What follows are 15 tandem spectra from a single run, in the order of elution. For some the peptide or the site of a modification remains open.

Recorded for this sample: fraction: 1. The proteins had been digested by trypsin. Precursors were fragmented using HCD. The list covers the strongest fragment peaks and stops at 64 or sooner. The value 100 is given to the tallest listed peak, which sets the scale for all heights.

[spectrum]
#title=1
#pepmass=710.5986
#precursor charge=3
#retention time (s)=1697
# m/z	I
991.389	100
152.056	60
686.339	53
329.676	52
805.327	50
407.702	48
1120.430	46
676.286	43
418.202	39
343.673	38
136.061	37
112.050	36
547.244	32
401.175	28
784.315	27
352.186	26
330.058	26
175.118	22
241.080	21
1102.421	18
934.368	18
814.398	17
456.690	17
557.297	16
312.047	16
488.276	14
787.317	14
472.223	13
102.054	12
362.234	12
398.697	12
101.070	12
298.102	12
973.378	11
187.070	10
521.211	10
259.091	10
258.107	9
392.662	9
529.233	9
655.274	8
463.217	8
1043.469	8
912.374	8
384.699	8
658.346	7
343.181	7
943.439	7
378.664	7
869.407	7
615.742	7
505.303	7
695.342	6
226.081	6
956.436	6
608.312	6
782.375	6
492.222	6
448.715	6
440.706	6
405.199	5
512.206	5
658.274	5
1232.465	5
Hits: {"(tmtpro)-GS(ph)GS(ph)EQEGEEEEGGER": "strong, 95%"}
Modifications: a TMTpro tag on the N-terminus, phosphorylation on S2 and phosphorylation on S4
Monoisotopic mass: 2128.7796 Da
Precursor mass error: -2.6 ppm
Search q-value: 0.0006
Order not shown by the fragments: G3-Q6, G13-E15
Peak annotations: immonium Q 101.070, immonium E 102.054, y(1) 175.118, int. EG 187.070, int. EE-H2O 241.080, int. EQ 258.107, int. EE 259.091, b(1) 362.234, y(4)-NH3 401.175, y(4) 418.202, b(3)-H3PO4 488.276, b(2) 529.233, y(5) 547.244, y(11)-H2O(2+) 615.742, b(4)-H3PO4 655.274, y(6)-H2O 658.274, y(6) 676.286, b(5)-H3PO4 784.315, y(7)-H2O 787.317, y(7) 805.327, b(6)-H3PO4 912.374, y(8) 934.368, y(9)-H2O 973.378, y(9) 991.389, y(10)-H2O 1102.421, y(10) 1120.430

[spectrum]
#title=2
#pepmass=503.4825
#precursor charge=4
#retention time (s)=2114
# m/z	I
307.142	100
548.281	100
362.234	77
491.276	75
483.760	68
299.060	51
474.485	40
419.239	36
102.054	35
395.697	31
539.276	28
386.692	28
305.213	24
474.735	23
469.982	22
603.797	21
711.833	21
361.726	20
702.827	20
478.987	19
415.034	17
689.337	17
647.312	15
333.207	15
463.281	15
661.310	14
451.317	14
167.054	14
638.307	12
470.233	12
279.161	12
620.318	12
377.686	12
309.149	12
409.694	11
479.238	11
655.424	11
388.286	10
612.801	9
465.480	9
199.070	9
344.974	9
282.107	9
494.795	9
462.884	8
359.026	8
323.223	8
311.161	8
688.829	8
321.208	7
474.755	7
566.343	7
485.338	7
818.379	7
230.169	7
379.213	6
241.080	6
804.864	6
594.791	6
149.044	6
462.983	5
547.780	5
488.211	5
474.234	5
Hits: {"(tmtpro)-GEES(ph)EEEDRDK(tmtpro)": "very strong, 99%"}
Modifications: a TMTpro tag on the N-terminus, phosphorylation on S4 and a TMTpro tag on K11
Monoisotopic mass: 2009.9076 Da
Precursor mass error: -3.3 ppm
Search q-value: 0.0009
Order not shown by the fragments: none
Peak annotations: immonium E 102.054, intact tag 305.213, y(3)(2+) 361.726, b(1) 362.234, y(4)(2+) 419.239, y(1) 451.317, a(2) 463.281, y(5)-H2O(2+) 474.755, p-H3PO4(4+) 478.987, p-H3PO4(4+) M+1 479.238, y(5)(2+) 483.760, b(2) 491.276, y(6)-H2O(2+) 539.276, y(6)(2+) 548.281, y(2) 566.343, y(7)-H2O(2+) 603.797, y(7)(2+) 612.801, b(3) 620.318, y(8)-H3PO4(2+) 647.312, b(4)-H3PO4 689.337, y(9)-H3PO4(2+) 711.833, b(5)-H3PO4 818.379

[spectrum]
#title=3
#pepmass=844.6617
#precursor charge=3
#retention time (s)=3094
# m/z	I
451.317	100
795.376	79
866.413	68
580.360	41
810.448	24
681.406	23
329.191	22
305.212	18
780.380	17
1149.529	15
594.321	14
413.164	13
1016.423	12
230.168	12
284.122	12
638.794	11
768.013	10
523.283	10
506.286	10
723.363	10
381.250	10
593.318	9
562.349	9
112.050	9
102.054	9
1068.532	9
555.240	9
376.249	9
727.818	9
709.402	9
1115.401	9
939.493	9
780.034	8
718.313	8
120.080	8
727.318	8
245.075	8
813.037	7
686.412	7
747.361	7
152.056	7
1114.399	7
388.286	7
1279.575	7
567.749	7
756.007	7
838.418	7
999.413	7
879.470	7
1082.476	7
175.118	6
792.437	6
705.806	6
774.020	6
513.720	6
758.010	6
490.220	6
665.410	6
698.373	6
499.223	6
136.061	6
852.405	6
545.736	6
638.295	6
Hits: {"(tmtpro)-AM(ox)AEEDNGS(ph)IGEETDSS(ph)PGR": "weak, 40%", "(tmtpro)-AM(ox)AEEDNGS(ph)IGEET(ph)DSSPGR": "very weak, 30%", "(tmtpro)-AM(ox)AEEDNGS(ph)IGEETDS(ph)SPGR": "very weak, 10%"}
The fragments leave the site open.
Peak annotations (first sequence): immonium E 102.054, y(1) 175.118, intact tag 305.212, y(3) 329.191, b(1) 376.249, b(2) 523.283, b(3) 594.321, b(4) 723.363, b(5) 852.405, y(10)-H3PO4 1016.423, y(10) 1114.399, y(10) M+1 1115.401

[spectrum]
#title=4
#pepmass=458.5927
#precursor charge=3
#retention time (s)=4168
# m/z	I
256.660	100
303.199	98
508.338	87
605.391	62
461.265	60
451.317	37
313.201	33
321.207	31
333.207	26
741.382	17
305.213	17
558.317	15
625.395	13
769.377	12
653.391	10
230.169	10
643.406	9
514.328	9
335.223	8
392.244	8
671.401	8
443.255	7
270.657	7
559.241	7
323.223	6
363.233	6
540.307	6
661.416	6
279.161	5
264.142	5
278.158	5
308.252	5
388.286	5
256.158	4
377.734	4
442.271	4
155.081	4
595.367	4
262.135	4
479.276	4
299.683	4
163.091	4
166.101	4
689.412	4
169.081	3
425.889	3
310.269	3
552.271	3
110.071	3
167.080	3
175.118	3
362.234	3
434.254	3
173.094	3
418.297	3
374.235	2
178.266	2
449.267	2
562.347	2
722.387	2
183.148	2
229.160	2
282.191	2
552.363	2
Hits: {"(tmtpro)-SS(ph)PLPGK(tmtpro)": "very strong, 99%"}
Modifications: a TMTpro tag on the N-terminus, phosphorylation on S2 and a TMTpro tag on K7
Monoisotopic mass: 1372.7613 Da
Precursor mass error: -3.6 ppm
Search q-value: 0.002
Order not shown by the fragments: P3-L4
Peak annotations: int. PG 155.081, y(3)(2+) 303.199, intact tag 305.213, b(1) 392.244, y(1) 451.317, b(2)-H3PO4 461.265, y(2) 508.338, b(3)-H3PO4 558.317, b(2) 559.241, y(3) 605.391, b(4)-H3PO4 671.401, a(4) 741.382, b(4) 769.377

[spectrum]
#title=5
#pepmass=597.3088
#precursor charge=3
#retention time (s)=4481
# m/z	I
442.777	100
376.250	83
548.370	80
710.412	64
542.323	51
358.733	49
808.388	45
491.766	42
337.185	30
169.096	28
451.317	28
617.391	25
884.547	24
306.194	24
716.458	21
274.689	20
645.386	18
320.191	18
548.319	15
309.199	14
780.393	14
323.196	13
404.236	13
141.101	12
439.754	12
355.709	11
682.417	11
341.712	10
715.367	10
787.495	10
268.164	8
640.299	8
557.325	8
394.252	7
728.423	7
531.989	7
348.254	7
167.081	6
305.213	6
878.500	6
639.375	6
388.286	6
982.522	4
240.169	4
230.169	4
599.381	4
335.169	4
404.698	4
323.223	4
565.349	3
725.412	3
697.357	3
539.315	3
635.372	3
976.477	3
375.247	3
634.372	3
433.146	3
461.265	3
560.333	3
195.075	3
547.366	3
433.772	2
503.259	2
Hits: {"(tmtpro)-APS(ph)PAPAVS(ph)PK(tmtpro)": "very strong, 99%"}
Modifications: a TMTpro tag on the N-terminus, phosphorylation on S3, phosphorylation on S9 and a TMTpro tag on K11
Monoisotopic mass: 1788.9073 Da
Precursor mass error: -1.6 ppm
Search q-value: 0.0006
Order not shown by the fragments: P2-S3, P4-A5, P6-A7
Peak annotations: int. PA-CO 141.101, int. PA 169.096, int. PAV 268.164, y(2)(2+) 274.689, intact tag 305.213, y(3)-H3PO4(2+) 309.199, int. PAPA 337.185, a(1) 348.254, y(4)-H3PO4(2+) 358.733, b(1) 376.250, y(5)-H3PO4(2+) 394.252, int. PS(ph)PA 433.146, y(6)-H3PO4(2+) 442.777, y(1) 451.317, y(6)(2+) 491.766, b(3)-H3PO4 542.323, y(2) 548.370, y(3)-H3PO4 617.391, b(4)-H3PO4 639.375, b(3) 640.299, y(3)-H2O 697.357, b(5)-H3PO4 710.412, y(3) 715.367, y(4)-H3PO4 716.458, a(5) 780.393, y(5)-H3PO4 787.495, b(5) 808.388, b(7)-H3PO4 878.500, y(6)-H3PO4 884.547, b(7) 976.477, y(6) 982.522

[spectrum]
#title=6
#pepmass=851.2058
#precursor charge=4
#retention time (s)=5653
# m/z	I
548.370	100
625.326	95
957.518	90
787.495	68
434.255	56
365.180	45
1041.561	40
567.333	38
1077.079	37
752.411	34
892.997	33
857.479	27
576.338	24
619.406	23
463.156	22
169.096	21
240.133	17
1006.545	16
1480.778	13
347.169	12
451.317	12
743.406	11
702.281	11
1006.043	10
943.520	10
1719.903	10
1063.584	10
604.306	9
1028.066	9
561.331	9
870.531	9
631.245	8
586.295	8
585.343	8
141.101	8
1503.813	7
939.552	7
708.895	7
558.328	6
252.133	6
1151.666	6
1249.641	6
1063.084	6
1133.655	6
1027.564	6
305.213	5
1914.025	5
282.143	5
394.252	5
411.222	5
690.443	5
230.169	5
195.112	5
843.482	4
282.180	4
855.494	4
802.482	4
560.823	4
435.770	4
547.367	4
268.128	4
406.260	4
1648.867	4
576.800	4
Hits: {"(tmtpro)-EPPARPPAPAGASPLAEPAAPPST(ph)PAAPK(tmtpro)": "very strong, 98%"}
Modifications: a TMTpro tag on the N-terminus, phosphorylation on T24 and a TMTpro tag on K29
Monoisotopic mass: 3400.8041 Da
Precursor mass error: -2.9 ppm
Order not shown by the fragments: P2-R5, P6-A8, P9-A12, P14-L15, P22-T24
Peak annotations: int. PA-CO 141.101, int. PA 169.096, int. PP 195.112, int. APA 240.133, int. PPS 282.143, int. PLA 282.180, intact tag 305.213, y(5)(2+) 394.252, a(1) 406.260, int. PLAE 411.222, b(1) 434.255, y(6)-H3PO4(2+) 435.770, y(1) 451.317, int. PPST(ph) 463.156, y(2) 548.370, b(8)(2+) 560.823, y(9)-H3PO4(2+) 576.338, y(8)(2+) 576.800, y(3) 619.406, y(9)(2+) 625.326, int. PPST(ph)PA 631.245, y(4) 690.443, b(12)(2+) 708.895, b(13)-H2O(2+) 743.406, b(13)(2+) 752.411, y(5) 787.495, b(5) 855.494, b(15)(2+) 857.479, y(6)-H3PO4 870.531, b(16)(2+) 892.997, b(17)(2+) 957.518, b(18)(2+) 1006.043, b(18)(2+) M+1 1006.545, b(19)(2+) 1041.561, b(20)(2+) 1077.079, y(9)-H3PO4 1151.666, y(9) 1249.641, b(13) 1503.813, b(17) 1914.025

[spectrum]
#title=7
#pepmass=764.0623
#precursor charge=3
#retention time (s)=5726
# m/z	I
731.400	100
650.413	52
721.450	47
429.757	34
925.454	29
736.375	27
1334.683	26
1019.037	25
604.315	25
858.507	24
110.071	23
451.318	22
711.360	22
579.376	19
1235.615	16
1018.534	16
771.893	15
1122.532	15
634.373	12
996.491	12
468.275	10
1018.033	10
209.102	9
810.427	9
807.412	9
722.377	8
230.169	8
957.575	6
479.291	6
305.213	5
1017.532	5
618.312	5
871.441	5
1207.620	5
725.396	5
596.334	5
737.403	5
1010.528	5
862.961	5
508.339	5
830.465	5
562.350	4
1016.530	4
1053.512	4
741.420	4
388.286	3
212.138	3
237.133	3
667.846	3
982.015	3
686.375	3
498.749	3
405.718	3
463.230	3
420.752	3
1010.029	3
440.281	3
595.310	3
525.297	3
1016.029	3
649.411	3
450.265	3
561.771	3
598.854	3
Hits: {"(tmtpro)-YGADVDAGS(ph)IVHAAQK(tmtpro)": "very strong, 99%"}
Modifications: a TMTpro tag on the N-terminus, phosphorylation on S9 and a TMTpro tag on K16
Monoisotopic mass: 2289.1652 Da
Precursor mass error: -0.0 ppm
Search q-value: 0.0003
Order not shown by the fragments: S9-I10
Peak annotations: immonium H 110.071, int. HA 209.102, int. VH 237.133, intact tag 305.213, y(5)(2+) 429.757, a(1) 440.281, y(1) 451.318, b(1) 468.275, y(6)(2+) 479.291, b(2) 525.297, y(2)-NH3 562.350, y(2) 579.376, b(3) 596.334, y(9)-H3PO4(2+) 598.854, y(10)-H3PO4(2+) 634.373, y(3) 650.413, b(4) 711.360, y(4) 721.450, p-H3PO4(3+) 731.400, b(12)-H3PO4(2+) 736.375, y(12)-H3PO4(2+) 741.420, b(13)-H3PO4(2+) 771.893, b(14)-H3PO4(2+) 807.412, b(5) 810.427, y(5) 858.507, y(15)-H3PO4(2+) 862.961, b(15)-H3PO4(2+) 871.441, b(6) 925.454, y(6) 957.575, b(7) 996.491, b(8) 1053.512, b(9)-H3PO4 1122.532, b(10)-H3PO4 1235.615, b(11)-H3PO4 1334.683

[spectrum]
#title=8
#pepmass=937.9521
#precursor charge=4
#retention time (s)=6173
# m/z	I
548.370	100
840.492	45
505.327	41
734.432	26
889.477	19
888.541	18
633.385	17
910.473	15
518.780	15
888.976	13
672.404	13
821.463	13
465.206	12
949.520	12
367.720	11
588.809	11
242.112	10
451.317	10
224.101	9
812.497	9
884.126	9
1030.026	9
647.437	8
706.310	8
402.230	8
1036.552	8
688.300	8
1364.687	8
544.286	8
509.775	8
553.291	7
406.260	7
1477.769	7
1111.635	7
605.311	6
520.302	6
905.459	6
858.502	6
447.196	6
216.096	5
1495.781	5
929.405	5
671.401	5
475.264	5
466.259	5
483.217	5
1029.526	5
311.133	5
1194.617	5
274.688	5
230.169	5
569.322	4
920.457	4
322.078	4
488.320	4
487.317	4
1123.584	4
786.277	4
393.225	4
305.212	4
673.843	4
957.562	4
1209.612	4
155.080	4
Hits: {"(tmtpro)-TNLTSQSSATSLPGS(ph)PGSPGSPGSPGS(ph)PGSVPK(tmtpro)": "very weak, 25%", "(tmtpro)-TNLTSQSSATSLPGSPGSPGS(ph)PGSPGS(ph)PGSVPK(tmtpro)": "very weak, 25%", "(tmtpro)-TNLTSQSSATSLPGSPGS(ph)PGSPGSPGS(ph)PGSVPK(tmtpro)": "very weak, 25%", "(tmtpro)-TNLTSQSSATSLPGSPGSPGSPGS(ph)PGS(ph)PGSVPK(tmtpro)": "very weak, 20%"}
The fragments leave the site open.
Peak annotations (first sequence): int. PG 155.080, int. SQ 216.096, int. PGS-H2O 224.101, int. PGS 242.112, y(2)(2+) 274.688, intact tag 305.212, int. PGS(ph) 322.078, b(1) 406.260, y(1) 451.317, int. PGSPGS 483.217, b(2) 520.302, y(2) 548.370, y(9)(2+) 605.311, b(3) 633.385, y(3) 647.437, b(4) 734.432, b(5) 821.463, y(6) 888.541, b(6) 949.520, y(7)-H3PO4 957.562, b(7) 1036.552, y(9)-H3PO4 1111.635, b(8) 1123.584, b(9) 1194.617, y(9) 1209.612, b(11)-H2O 1364.687, b(12)-H2O 1477.769, b(12) 1495.781

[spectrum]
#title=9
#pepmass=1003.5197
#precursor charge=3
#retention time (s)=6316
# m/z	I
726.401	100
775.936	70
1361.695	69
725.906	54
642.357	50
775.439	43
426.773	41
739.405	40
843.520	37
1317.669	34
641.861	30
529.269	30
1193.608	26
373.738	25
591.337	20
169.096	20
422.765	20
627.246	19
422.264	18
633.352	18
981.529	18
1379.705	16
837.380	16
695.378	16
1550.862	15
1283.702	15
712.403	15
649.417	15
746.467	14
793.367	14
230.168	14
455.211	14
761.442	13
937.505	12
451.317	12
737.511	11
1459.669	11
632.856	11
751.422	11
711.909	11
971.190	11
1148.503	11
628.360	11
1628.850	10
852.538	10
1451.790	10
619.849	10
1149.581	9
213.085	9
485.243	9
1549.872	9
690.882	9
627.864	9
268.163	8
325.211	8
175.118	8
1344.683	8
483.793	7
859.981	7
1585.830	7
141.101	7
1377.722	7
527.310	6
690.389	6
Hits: {"(tmtpro)-K(tmtpro)DNSQTPAVPAPDLEPIPSTS(ph)R": "weak, 45%", "(tmtpro)-K(tmtpro)DNSQTPAVPAPDLEPIPS(ph)TSR": "very weak, 25%", "(tmtpro)-K(tmtpro)DNSQTPAVPAPDLEPIPST(ph)SR": "very weak, 25%"}
The fragments leave the site open.
Peak annotations (first sequence): int. PA-CO 141.101, int. PA 169.096, y(1) 175.118, int. PD 213.085, int. PAV 268.163, b(2)(2+) 426.773, int. PDLE 455.211, b(3)(2+) 483.793, b(4)(2+) 527.310, y(5)-H3PO4 529.269, b(5)(2+) 591.337, y(5) 627.246, b(6)-H2O(2+) 632.856, b(6)-NH3(2+) 633.352, b(6)(2+) 641.861, y(6)-H3PO4 642.357, b(7)(2+) 690.389, b(8)(2+) 725.906, b(1) 737.511, y(7)-H3PO4 739.405, b(9)(2+) 775.439, b(9)(2+) M+1 775.936, y(7) 837.380, b(2) 852.538, y(9)-H3PO4 981.529, y(11)-H3PO4 1193.608, b(19)(2+) 1283.702, y(13)-H3PO4 1361.695, y(13) 1459.669, b(9) 1549.872, b(9) M+1 1550.862, y(16)-H3PO4 1628.850

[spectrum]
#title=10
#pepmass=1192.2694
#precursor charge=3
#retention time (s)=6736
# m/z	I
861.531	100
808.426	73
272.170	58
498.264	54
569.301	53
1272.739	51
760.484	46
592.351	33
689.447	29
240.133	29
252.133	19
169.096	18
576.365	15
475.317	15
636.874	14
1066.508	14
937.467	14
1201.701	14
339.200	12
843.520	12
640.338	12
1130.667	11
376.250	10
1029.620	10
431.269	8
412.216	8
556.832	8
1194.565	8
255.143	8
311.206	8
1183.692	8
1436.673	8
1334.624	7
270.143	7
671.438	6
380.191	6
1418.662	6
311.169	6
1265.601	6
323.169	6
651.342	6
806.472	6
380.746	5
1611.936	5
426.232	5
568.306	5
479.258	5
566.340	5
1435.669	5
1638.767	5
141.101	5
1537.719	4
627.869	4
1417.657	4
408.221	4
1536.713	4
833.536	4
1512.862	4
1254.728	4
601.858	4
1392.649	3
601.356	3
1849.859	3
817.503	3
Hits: {"(tmtpro)-AVTIATPATAAPAAVSAATTTS(ph)AQEEPAAAPEPR": "strong, 90%"}
Modifications: a TMTpro tag on the N-terminus and phosphorylation on S22
Monoisotopic mass: 3573.7888 Da
Precursor mass error: -0.7 ppm
Order not shown by the fragments: P7-A8, P12-S22, P27-A28, P31-E32, P33-R34
Peak annotations: int. PA-CO 141.101, int. PA 169.096, int. AAP 240.133, int. ATP-H2O 252.133, y(2)-NH3 255.143, int. ATP 270.143, y(2) 272.170, int. AAPA 311.169, int. PAAV 339.200, b(1) 376.250, int. PAAAP 408.221, int. PATAA 412.216, int. PAAVS 426.232, b(2) 475.317, y(4) 498.264, y(5) 569.301, b(3) 576.365, y(6) 640.338, b(4)-H2O 671.438, b(4) 689.447, b(5) 760.484, y(8) 808.426, a(6) 833.536, b(6)-H2O 843.520, b(6) 861.531, y(9) 937.467, b(8) 1029.620, y(10) 1066.508, b(9) 1130.667, b(10)-H2O 1183.692, y(11) 1194.565, b(10) 1201.701, b(11)-H2O 1254.728, y(12) 1265.601, b(11) 1272.739, y(13)-H3PO4 1334.624, y(14)-H3PO4 1435.669, y(14)-H3PO4 M+1 1436.673, y(15)-H3PO4 1536.713, y(15)-H3PO4 M+1 1537.719

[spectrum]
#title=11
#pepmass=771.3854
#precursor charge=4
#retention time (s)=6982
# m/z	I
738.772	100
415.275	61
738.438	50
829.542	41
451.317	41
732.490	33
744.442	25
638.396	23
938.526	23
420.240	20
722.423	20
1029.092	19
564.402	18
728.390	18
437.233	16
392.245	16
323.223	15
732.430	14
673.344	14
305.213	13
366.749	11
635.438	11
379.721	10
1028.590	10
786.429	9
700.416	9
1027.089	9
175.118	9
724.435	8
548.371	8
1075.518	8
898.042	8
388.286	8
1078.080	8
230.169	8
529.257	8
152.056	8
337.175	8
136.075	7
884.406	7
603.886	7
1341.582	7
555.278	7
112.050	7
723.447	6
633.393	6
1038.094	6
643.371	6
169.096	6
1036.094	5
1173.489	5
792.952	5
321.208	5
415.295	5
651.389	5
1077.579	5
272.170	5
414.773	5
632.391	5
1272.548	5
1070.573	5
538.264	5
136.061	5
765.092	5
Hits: {"(tmtpro)-SPS(ph)DISSDVSIQM(ox)TQNYPPAIK(tmtpro)": "strong, 85%"}
Modifications: a TMTpro tag on the N-terminus, phosphorylation on S3, oxidation on M13 and a TMTpro tag on K22
Monoisotopic mass: 3081.5227 Da
Precursor mass error: -3.3 ppm
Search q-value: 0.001
Order not shown by the fragments: P2-I5, S6-D8, V9-Y17
Peak annotations: immonium Y 136.075, intact tag 305.213, y(4)(2+) 366.749, b(1) 392.245, y(5)(2+) 415.275, y(1) 451.317, y(2) 564.402, y(3) 635.438, b(4)-H3PO4 673.344, y(4) 732.490, b(5)-H3PO4 786.429, y(5) 829.542, b(5) 884.406, b(8)-H3PO4 1075.518, b(8) 1173.489, b(10)-H2O 1341.582

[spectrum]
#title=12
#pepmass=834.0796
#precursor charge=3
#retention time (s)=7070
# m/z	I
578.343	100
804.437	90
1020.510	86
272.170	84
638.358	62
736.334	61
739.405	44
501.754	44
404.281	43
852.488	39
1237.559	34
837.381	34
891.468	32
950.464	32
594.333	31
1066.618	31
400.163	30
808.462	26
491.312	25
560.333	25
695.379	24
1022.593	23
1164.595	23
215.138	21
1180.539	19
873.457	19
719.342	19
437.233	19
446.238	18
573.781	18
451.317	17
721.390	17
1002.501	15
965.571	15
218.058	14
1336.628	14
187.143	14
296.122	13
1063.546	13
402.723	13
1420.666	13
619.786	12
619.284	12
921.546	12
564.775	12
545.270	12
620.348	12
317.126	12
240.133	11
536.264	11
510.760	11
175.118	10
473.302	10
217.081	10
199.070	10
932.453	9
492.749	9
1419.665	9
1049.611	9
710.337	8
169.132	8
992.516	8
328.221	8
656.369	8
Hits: {"(tmtpro)-VSSPESEC(cam)GVTLLTPVTS(ph)PR": "strong, 90%", "(tmtpro)-VSSPESEC(cam)GVTLLTPVT(ph)SPR": "very weak, 5%"}
The fragments leave the site open.
Modifications: a TMTpro tag on the N-terminus, carbamidomethylation on C8 and phosphorylation on S18
Monoisotopic mass: 2499.2253 Da
Precursor mass error: -3.3 ppm
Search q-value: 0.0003
Order not shown by the fragments: P4-E5, P15-S18
Peak annotations (first sequence): y(1) 175.118, int. TL-CO 187.143, int. ES-H2O 199.070, int. TL 215.138, int. ES 217.081, int. C(cam)G 218.058, y(2) 272.170, int. C(cam)GV 317.126, int. TLL 328.221, b(1) 404.281, b(2)-H2O 473.302, b(2) 491.312, b(3)-H2O 560.333, b(3) 578.343, y(6)-H3PO4 638.358, y(6) 736.334, y(7)-H3PO4 739.405, b(5) 804.437, y(7) 837.381, y(8)-H3PO4 852.488, b(6)-H2O 873.457, b(6) 891.468, y(8)-H2O 932.453, y(8) 950.464, y(9)-H3PO4 965.571, a(7) 992.516, b(7)-H2O 1002.501, b(7) 1020.510, y(9) 1063.546, y(10)-H3PO4 1066.618, y(10) 1164.595, b(8) 1180.539, b(9) 1237.559, b(10) 1336.628, b(11)-H2O 1419.665, b(11)-H2O M+1 1420.666

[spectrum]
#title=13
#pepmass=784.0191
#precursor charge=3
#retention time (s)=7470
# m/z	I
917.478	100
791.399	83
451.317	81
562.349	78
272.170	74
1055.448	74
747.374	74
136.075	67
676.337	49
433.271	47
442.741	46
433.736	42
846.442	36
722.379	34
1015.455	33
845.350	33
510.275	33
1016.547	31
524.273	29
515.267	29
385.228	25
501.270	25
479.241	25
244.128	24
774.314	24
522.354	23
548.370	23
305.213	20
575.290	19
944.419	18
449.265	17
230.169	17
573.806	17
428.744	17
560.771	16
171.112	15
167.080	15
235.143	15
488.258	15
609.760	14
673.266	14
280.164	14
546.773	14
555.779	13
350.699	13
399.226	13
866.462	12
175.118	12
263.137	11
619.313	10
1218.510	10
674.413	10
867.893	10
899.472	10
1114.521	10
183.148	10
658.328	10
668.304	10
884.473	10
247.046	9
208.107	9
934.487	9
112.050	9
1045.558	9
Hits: {"(tmtpro)-SGLC(cam)S(ph)PSYVAVATSFS(ph)PR": "very strong, 98%"}
Modifications: a TMTpro tag on the N-terminus, carbamidomethylation on C4, phosphorylation on S5 and phosphorylation on S16
Monoisotopic mass: 2349.0438 Da
Precursor mass error: -3.5 ppm
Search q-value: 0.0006
Order not shown by the fragments: S1-G2, S5-Y8, S14-S16
Peak annotations: immonium Y 136.075, int. GL 171.112, y(1) 175.118, int. YV-CO 235.143, int. YV 263.137, y(2) 272.170, intact tag 305.213, b(2) 449.265, y(4)-H3PO4 488.258, b(3) 562.349, y(5)-H3PO4 575.290, y(5) 673.266, y(6)-H3PO4 676.337, b(4) 722.379, y(7)-H3PO4 747.374, y(6) 774.314, b(5)-H3PO4 791.399, y(7) 845.350, y(8)-H3PO4 846.442, y(9)-H3PO4 917.478, y(8) 944.419, y(9) 1015.455, y(10)-H3PO4 1016.547, b(7)-H2O 1055.448, y(10) 1114.521, b(8)-H2O 1218.510

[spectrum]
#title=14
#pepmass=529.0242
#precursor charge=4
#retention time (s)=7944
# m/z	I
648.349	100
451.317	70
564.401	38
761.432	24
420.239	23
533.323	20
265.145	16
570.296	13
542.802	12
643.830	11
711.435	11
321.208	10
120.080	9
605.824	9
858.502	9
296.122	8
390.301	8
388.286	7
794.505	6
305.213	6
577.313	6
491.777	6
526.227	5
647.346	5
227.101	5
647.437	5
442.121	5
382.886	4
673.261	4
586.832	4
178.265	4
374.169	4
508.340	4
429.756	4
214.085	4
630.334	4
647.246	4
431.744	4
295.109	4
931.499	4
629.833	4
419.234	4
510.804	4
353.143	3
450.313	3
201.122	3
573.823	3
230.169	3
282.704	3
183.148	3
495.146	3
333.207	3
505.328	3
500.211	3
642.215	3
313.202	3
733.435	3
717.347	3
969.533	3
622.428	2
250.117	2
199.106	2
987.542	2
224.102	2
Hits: {"(tmtpro)-DIDITS(ph)PEFM(ox)IK(tmtpro)": "very strong, 98%"}
Modifications: a TMTpro tag on the N-terminus, phosphorylation on S6, oxidation on M10 and a TMTpro tag on K12
Monoisotopic mass: 2112.0711 Da
Precursor mass error: -1.6 ppm
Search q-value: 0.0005
Order not shown by the fragments: T5-S6
Peak annotations: immonium F 120.080, int. PE-CO 199.106, int. PE 227.101, y(2)(2+) 282.704, int. FM(ox) 295.109, intact tag 305.213, int. PEF 374.169, b(1) 420.239, y(4)(2+) 429.756, y(1) 451.317, int. TS(ph)PE 495.146, a(2) 505.328, y(6)-CH4SO(2+) 510.804, b(2) 533.323, y(6)(2+) 542.802, y(2) 564.401, y(7)-H3PO4(2+) 577.313, b(3)-H2O 630.334, y(3)-CH4SO 647.437, b(3) 648.349, y(3) 711.435, a(4) 733.435, b(4) 761.432, y(4)-CH4SO 794.505, y(4) 858.502, b(6)-H3PO4 931.499, y(5)-H2O 969.533, y(5) 987.542

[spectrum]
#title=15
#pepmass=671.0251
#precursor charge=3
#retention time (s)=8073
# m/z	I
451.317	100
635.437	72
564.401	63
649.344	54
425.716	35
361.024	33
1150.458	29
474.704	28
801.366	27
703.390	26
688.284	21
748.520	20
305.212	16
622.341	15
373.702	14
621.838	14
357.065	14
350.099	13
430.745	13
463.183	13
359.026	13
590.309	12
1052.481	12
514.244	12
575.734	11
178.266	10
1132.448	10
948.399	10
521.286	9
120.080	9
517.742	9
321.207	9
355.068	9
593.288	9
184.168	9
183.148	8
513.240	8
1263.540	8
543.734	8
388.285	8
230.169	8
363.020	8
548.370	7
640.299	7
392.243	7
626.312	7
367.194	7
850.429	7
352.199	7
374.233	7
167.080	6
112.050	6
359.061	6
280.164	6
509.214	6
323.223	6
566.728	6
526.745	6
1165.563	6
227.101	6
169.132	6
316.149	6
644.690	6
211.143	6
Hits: {"(tmtpro)-SS(ph)ELM(ox)SDLIALK(tmtpro)": "moderate, 80%", "(tmtpro)-S(ph)SELM(ox)SDLIALK(tmtpro)": "very weak, 15%"}
The fragments leave the site open.
Peak annotations (first sequence): intact tag 305.212, int. SDL 316.149, int. M(ox)SD 350.099, b(1) 392.243, y(1) 451.317, int. LM(ox)SD 463.183, y(2) 564.401, b(3)-H3PO4 590.309, y(3) 635.437, b(3) 688.284, b(4)-H3PO4 703.390, y(4) 748.520, b(4) 801.366, b(5)-H3PO4 850.429, b(5) 948.399, b(7)-H3PO4 1052.481, b(7)-H2O 1132.448, b(7) 1150.458, b(8)-H3PO4 1165.563, b(8) 1263.540